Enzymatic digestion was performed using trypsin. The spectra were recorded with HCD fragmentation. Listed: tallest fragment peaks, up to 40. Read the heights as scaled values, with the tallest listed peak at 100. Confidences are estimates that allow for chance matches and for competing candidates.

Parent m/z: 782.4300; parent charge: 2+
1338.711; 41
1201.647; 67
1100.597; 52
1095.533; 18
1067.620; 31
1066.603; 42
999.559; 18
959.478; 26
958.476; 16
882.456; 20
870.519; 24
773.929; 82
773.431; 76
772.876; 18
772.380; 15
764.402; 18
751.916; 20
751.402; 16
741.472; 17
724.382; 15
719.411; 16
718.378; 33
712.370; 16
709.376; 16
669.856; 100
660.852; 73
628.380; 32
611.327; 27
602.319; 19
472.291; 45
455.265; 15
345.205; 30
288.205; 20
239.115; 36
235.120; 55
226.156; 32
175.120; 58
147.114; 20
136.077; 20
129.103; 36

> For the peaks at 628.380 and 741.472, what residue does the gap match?
Gap: 113.092 | Match: leucine or isoleucine (L/I) | Residue mass: 113.084

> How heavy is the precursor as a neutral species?
1562.845 Da, which is the difference m/z − 1.00728 multiplied by 2.

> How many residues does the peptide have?
It contains 14 residues.

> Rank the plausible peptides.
{"KPHTTEEIGVPISR": 0.99}

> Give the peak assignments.
669.856 → y_12^2+
773.929 → parent-NH3^2+
773.431 → parent-H2O^2+
660.852 → y_12-H2O^2+
1201.647 → y_11
175.120 → y_1
235.120 → int(PH)
1100.597 → y_10
472.291 → y_4
1338.711 → y_12
239.115 → int(HT)
718.378 → y_13^2+
226.156 → b_2
628.380 → y_6
345.205 → b_3-H2O
870.519 → y_8
999.559 → y_9
741.472 → y_7
709.376 → y_13-H2O^2+
455.265 → y_4-NH3

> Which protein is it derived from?
Ubiquitin carboxyl-terminal hydrolase 36 (USP36, Q9P275), residues 478 to 491.

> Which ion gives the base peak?
The identity of the m/z 669.856 peak is y_12^2+: the last 12 residues (HTTEEIGVPISR), charge 2+.

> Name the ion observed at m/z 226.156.
The identity of the m/z 226.156 peak is b_2: the first 2 residues (KP), charge 1+.